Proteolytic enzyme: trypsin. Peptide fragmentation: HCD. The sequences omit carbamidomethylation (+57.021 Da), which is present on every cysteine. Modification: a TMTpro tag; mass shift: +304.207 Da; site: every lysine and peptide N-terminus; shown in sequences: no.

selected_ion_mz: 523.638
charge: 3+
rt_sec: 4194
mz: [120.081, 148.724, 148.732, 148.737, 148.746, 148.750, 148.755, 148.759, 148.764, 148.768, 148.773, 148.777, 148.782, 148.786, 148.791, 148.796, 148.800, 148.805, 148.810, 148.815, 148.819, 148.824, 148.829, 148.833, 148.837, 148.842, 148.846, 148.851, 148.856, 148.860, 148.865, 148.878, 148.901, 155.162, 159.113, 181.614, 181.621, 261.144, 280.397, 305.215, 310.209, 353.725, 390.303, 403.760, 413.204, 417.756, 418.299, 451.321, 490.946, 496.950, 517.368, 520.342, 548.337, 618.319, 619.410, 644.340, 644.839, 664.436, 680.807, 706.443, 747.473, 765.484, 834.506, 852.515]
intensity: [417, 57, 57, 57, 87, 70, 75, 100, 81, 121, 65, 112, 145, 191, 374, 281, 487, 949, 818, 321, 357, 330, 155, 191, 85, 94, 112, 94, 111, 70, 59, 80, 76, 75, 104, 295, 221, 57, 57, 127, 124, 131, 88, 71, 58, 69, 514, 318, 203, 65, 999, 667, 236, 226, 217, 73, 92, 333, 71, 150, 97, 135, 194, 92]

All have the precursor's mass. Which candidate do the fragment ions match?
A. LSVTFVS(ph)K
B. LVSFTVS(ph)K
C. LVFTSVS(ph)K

LVFTSVS(ph)K, candidate C. Matched b and y fragment ions: 4 for A, 5 for B and 7 for C.

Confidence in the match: confident
Labelled peaks: 120.081 -> immonium F, 305.215 -> whole tag, 310.209 -> y3-H3PO4^2, 353.725 -> y4-H3PO4^2, 390.303 -> a1, 418.299 -> b1, 451.321 -> y1, 517.368 -> b2, 520.342 -> y2-H3PO4, 618.319 -> y2, 619.410 -> y3-H3PO4, 664.436 -> b3, 706.443 -> y4-H3PO4, 747.473 -> b4-H2O, 765.484 -> b4, 834.506 -> b5-H2O, 852.515 -> b5